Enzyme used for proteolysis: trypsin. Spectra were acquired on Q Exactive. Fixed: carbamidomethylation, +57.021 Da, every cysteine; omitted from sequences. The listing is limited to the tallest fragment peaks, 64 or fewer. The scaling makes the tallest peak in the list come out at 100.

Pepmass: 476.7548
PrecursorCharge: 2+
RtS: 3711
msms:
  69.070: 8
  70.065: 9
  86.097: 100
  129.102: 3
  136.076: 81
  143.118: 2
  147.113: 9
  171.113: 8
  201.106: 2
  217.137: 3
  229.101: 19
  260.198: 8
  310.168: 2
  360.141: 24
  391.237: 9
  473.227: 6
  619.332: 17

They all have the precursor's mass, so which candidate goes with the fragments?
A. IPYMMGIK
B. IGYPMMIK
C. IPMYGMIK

Option B. b and y ions matched to peaks: 2 for A, 6 for B and 3 for C.

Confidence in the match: 99%
Assignments:
* 70.065 = Imm-P
* 86.097 = Imm-L/I
* 129.102 = y1-H2O
* 136.076 = Imm-Y
* 143.118 = a2
* 147.113 = y1
* 171.113 = b2
* 201.106 = internal PM-CO
* 229.101 = internal PM
* 260.198 = y2
* 310.168 = y5^2+
* 360.141 = internal PMM
* 391.237 = y3
* 473.227 = internal PMMI
* 619.332 = y5